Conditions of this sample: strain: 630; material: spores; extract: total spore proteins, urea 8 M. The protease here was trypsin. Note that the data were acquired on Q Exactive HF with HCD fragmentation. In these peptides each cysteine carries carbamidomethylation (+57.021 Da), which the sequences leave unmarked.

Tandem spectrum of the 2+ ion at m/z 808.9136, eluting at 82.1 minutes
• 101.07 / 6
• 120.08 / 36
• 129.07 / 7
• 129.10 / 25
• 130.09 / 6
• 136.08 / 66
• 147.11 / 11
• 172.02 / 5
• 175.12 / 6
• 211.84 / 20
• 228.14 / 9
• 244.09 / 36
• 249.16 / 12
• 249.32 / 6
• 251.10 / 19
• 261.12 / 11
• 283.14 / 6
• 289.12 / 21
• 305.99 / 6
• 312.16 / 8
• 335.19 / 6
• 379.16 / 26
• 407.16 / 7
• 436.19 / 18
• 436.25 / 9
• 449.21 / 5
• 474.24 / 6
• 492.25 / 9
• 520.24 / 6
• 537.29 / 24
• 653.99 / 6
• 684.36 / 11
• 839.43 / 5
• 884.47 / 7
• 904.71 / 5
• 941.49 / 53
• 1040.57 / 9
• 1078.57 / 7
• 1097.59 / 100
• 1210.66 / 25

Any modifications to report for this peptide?
No, there is none to report.

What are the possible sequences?
GADYLGVGSIFTTSTK 99%

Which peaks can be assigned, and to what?
101.07 (a2) | 120.08 (imm(F)) | 129.07 (b2) | 129.10 (y1-H2O) | 130.09 (y1-NH3) | 136.08 (imm(Y)) | 147.11 (y1) | 244.09 (b3) | 335.19 (y3) | 379.16 (a4) | 407.16 (b4) | 436.25 (y4) | 449.21 (internal DYLG) | 492.25 (a5) | 520.24 (b5) | 537.29 (y5) | 684.36 (y6) | 884.47 (y8) | 941.49 (y9) | 1040.57 (y10) | 1097.59 (y11) | 1210.66 (y12)

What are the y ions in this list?
y1, y3, y4, y5, y6, y8, y9, y10, y11 and y12.